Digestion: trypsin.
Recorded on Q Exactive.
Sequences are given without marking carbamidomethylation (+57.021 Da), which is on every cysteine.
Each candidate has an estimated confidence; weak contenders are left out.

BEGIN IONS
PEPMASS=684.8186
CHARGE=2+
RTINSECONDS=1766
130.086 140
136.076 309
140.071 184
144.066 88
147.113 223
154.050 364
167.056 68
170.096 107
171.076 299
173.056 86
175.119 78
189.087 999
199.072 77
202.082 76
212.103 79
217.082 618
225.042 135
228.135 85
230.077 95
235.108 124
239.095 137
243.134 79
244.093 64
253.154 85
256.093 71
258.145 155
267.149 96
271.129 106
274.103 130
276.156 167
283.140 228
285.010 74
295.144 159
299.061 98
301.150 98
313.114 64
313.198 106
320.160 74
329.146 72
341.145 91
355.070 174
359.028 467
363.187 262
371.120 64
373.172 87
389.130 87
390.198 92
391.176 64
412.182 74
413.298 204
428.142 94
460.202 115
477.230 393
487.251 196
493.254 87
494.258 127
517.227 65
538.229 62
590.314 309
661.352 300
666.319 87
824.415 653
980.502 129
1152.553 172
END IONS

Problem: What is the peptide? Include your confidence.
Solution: {"SEGDGVYALNSEK": "very high"}

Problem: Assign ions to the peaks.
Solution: 147.113 is y(1); 276.156 is y(2); 363.187 is y(3); 477.230 is y(4); 590.314 is y(5); 661.352 is y(6); 824.415 is y(7); 980.502 is y(9); 1152.553 is y(11); 217.082 is b(2); 274.103 is b(3); 389.130 is b(4); 130.086 is y(1)-NH3; 258.145 is y(2)-H2O; 460.202 is y(4)-NH3; 199.072 is b(2)-H2O; 256.093 is b(3)-H2O; 371.120 is b(4)-H2O; 428.142 is b(5)-H2O; 189.087 is a(2); 173.056 is int. GD; 202.082 is int. NS; 228.135 is int. LN; 230.077 is int. GDG; 235.108 is int. YA; 320.160 is int. GVY; 329.146 is int. GDGV; 136.076 is Imm-Y